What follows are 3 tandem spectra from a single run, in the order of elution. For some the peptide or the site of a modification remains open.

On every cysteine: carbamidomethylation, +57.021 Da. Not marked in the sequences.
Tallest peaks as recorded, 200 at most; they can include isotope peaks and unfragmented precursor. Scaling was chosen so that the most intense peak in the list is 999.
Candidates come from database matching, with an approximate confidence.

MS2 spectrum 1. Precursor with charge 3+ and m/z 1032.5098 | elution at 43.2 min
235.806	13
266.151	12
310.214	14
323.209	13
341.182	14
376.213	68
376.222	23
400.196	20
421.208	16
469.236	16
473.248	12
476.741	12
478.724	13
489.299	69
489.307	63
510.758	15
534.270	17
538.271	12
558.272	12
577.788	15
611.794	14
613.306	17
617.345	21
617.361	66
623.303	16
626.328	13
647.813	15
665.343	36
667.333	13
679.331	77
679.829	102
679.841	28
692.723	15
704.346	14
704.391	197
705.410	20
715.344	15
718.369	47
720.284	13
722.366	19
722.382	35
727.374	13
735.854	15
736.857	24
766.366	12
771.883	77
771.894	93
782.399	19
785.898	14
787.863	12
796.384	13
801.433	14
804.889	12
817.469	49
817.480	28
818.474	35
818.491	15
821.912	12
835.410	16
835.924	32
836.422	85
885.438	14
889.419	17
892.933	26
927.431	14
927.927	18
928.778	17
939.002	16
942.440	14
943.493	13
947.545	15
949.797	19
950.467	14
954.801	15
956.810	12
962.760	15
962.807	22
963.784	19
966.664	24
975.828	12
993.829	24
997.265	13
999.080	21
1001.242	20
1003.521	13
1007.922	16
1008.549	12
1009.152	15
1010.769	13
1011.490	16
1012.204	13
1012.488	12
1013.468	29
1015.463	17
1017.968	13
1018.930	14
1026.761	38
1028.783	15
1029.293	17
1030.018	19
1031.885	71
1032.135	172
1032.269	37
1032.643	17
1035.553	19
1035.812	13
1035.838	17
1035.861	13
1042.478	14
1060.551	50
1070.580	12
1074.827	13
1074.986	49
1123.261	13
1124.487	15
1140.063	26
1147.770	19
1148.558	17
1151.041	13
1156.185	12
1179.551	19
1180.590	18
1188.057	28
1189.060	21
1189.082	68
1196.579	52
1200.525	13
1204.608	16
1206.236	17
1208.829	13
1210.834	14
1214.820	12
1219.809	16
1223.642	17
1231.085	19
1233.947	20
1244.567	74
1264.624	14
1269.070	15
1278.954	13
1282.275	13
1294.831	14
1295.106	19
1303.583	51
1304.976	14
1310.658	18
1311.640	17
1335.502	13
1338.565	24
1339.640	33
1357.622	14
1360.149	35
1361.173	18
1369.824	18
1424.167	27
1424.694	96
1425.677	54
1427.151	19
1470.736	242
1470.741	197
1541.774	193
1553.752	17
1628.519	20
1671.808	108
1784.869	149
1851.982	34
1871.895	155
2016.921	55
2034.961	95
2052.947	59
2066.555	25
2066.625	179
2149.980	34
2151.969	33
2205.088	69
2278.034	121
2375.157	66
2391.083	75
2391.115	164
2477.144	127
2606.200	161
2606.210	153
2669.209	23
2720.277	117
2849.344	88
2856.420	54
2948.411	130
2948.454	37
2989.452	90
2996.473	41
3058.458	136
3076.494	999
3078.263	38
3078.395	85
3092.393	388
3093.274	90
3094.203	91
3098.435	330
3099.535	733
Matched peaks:
376.222  y(3) +QTK
489.307  y(4) +L
617.361  y(5) +Q
704.391  y(6) +S
817.480  y(7) +L
1060.551  y(9) +NE
1223.642  y(10) +Y
1310.658  y(11) +S
1424.694  y(12) +N
1671.808  b(15)
836.422  b(15)²⁺
2149.980  b(19)
1196.579  b(21)²⁺ +EL
2720.277  b(24) +SQL
704.346  y(12)-NH3²⁺
942.440  b(9)-H2O
1200.525  b(11)-H2O
2375.157  b(21)-NH3
1188.057  b(21)-NH3²⁺
1231.085  b(22)-H2O²⁺
1295.106  b(23)-H2O²⁺
818.491  y(7)+i
ID: (pyro)-QTHKVDGNPEEILVQNSYNELSQLQTK
Confidence in the match: 90%
Error: -4.2 ppm; Bonds covered: 10 of 26; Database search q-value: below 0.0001; Protein: RHS repeat-associated core domain-containing protein (D1631_08410, A0A3M7TFS6)

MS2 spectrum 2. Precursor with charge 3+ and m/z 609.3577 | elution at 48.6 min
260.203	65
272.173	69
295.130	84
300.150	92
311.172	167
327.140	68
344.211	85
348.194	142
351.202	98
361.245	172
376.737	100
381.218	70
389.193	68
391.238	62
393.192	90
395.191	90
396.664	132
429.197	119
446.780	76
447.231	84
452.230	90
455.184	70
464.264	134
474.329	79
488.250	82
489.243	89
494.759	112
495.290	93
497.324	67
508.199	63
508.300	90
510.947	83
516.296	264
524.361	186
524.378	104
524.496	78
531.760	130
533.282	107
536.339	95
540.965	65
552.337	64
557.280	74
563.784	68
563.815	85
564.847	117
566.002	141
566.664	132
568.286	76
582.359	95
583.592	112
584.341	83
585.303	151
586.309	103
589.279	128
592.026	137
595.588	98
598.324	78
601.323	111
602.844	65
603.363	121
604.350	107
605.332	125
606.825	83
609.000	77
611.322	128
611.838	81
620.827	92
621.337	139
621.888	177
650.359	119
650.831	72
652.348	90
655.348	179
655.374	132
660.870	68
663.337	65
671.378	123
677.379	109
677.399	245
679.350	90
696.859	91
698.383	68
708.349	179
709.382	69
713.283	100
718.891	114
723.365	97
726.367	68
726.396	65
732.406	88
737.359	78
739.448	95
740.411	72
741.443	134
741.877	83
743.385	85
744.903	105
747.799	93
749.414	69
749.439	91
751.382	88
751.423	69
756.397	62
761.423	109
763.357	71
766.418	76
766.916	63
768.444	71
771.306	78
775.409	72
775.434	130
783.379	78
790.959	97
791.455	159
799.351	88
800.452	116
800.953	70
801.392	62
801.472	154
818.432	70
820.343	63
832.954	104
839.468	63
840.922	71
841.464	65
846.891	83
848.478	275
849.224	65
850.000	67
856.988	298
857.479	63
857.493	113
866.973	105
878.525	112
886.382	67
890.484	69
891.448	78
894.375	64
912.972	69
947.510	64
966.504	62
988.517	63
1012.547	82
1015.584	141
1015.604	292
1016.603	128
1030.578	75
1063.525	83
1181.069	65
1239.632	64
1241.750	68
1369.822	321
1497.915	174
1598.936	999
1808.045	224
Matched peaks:
361.245  y(3) +TIK
474.329  y(4) +I
878.525  y(8)
1015.584  y(9) +H
508.300  y(9)²⁺
564.847  y(10)²⁺ +I
1241.750  y(11) +L
1369.822  y(12) +Q
749.439  y(13)²⁺ +Q
1598.936  y(14) +T
856.988  y(15)²⁺ +N
585.303  b(5)
698.383  b(6) +L
1239.632  b(11)
344.211  y(3)-NH3
790.959  y(14)-H2O²⁺
791.455  y(14)-NH3²⁺
848.478  y(15)-NH3²⁺
311.172  b(3)-H2O
988.517  b(9)-NH3
494.759  b(9)-NH3²⁺
611.322  b(11)-H2O²⁺
775.434  b(14)-NH3²⁺
603.363  prec-H2O³⁺
348.194  internal AYL
586.309  b(5)+i
857.493  y(15)²⁺+i
ID: INTQQLIHGAYLITIK
Confidence in the match: 99%
Error: +2.8 ppm; Bonds covered: 11 of 15; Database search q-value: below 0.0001; Protein: T9SS C-terminal target domain-containing protein (D1632_16585, A0A3M7L8Y9)

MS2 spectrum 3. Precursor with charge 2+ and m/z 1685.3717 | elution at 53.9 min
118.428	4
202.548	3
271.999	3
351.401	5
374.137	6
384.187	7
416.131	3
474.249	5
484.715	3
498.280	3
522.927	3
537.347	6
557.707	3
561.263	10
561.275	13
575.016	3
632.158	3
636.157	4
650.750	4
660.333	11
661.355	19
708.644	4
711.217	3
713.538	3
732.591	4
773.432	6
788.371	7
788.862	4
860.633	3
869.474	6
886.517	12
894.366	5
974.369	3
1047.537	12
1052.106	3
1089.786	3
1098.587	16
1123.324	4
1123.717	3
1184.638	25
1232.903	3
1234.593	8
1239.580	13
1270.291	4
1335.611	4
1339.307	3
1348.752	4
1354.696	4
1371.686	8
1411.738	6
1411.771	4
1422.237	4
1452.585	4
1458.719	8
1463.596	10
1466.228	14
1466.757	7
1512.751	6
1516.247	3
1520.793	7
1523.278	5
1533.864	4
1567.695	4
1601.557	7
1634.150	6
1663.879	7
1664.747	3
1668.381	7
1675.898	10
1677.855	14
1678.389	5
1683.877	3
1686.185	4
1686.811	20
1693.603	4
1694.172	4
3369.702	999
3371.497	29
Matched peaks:
474.249  y(4)
561.275  y(5) +S
660.333  y(6) +V
773.432  y(7) +L
886.517  y(8) +L
1184.638  y(11) +SPN
1411.771  y(13) +QV
869.474  y(8)-NH3
1512.751  y(29)-H2O²⁺
3369.702  prec
ID: DVLISTGSNSCVTPNISNVQVSPNLLVSNANR
Confidence in the match: 60%

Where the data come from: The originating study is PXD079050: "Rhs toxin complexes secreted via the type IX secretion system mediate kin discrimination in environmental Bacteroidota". Species: Chryseobacterium nematophagum. Conditions of this sample: material: culture supernatant (secreted proteins); genotype: wild type; time: overnight culture; extract: TCA precipitation. Digestion: trypsin. Analysis was carried out on timsTOF HT.